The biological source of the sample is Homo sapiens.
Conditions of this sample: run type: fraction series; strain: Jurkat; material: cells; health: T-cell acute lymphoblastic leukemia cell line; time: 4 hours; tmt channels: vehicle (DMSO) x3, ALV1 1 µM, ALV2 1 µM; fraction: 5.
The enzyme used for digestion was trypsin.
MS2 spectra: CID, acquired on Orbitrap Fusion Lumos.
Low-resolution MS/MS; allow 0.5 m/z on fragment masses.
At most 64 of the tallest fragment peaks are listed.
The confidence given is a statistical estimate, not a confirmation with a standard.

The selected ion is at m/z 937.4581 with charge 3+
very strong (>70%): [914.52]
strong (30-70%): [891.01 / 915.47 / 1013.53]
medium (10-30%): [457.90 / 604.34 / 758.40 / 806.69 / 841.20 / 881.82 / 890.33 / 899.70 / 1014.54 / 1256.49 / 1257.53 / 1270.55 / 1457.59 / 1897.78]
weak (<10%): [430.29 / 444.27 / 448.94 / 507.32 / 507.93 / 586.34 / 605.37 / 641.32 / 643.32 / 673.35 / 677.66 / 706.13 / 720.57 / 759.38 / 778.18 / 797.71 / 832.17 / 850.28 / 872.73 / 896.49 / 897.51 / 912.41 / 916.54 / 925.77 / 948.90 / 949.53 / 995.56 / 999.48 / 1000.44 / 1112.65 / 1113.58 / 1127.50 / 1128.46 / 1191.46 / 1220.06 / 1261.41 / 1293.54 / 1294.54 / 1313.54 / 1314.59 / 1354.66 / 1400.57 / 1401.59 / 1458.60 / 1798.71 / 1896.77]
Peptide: [TMT6plex]-VDC[Carbamidomethyl]PGPGSGAEGSGPGSVVPGSSGVGTPR
Reliability: almost certain
Elemental formula: C113[13C]4H189N34[15N]O43S
Calculated mass: 2809.3504 Da
Precursor mass error: +0.7 ppm
Share of listed intensity explained: 70%
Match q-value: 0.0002
Peak identities: 430.29 y4 | 444.27 b2 | 457.90 y10^2 | 507.32 y11^2 | 604.34 b3 | 605.37 b3 isotope | 673.35 y7 | 677.66 y15^2 | 706.13 y16^2 | 758.40 b5 | 759.38 b5 isotope | 806.69 b16^2 | 890.33 b18-H2O^2 | 896.49 y10-H2O | 897.51 y10-H2O isotope | 899.70 b18^2 | 912.41 b7 | 914.52 y10 | 915.47 y10 isotope | 948.90 b19^2 | 995.56 y11-H2O | 999.48 b8 | 1000.44 b8 isotope | 1013.53 y11 | 1014.54 y11 isotope | 1112.65 y12 | 1127.50 b10 | 1128.46 b10 isotope | 1191.46 b25^2 | 1256.49 b11 or y14 | 1270.55 b27^2 | 1313.54 b12 | 1314.59 b12 isotope | 1400.57 b13 | 1401.59 b13 isotope | 1457.59 b14 | 1458.60 b14 isotope | 1896.77 b19